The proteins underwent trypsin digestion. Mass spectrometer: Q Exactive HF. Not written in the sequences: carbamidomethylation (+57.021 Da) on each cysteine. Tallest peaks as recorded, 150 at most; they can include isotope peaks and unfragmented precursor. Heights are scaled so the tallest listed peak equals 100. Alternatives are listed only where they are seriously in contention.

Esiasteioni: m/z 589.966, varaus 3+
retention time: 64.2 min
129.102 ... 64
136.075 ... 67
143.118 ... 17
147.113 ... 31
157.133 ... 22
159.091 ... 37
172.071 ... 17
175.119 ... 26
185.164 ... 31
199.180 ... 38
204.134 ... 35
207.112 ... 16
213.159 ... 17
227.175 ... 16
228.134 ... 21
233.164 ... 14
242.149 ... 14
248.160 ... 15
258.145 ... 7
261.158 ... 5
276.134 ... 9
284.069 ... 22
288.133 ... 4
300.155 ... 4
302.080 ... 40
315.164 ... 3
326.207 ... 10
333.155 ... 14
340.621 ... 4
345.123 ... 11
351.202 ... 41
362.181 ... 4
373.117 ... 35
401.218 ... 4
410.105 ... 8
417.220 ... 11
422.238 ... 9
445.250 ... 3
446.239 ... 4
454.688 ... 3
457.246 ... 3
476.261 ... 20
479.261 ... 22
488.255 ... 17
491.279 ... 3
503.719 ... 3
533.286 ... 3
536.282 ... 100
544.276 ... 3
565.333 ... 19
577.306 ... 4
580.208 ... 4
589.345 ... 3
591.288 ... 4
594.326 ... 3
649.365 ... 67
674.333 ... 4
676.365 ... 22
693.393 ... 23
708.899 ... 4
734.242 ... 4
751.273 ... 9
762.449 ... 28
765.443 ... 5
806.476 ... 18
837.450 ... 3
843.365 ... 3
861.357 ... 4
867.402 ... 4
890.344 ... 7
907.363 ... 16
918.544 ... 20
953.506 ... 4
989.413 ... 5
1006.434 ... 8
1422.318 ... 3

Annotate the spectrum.
129.102 y1-H2O, 147.113 y1, 172.071 b2, 204.134 y2, 228.134 int. AVG, 276.134 int. GAF, 333.155 int. GGAF, 351.202 y3, 410.105 int. M(ox)DM(ox), 422.238 y4, 479.261 y5, 536.282 y6, 649.365 y7, 734.242 b7-NH3, 751.273 b7, 762.449 y8, 843.365 b9-CH4SO, 890.344 b9-NH3, 907.363 b9, 918.544 y10, 989.413 b10-NH3, 1006.434 b10

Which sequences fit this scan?
GNVM(ox)DM(ox)AVGVIIGGAFGK 99%

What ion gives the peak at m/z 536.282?
The m/z 536.282 peak is y6, meaning the last 6 residues (GGAFGK), charge 1+.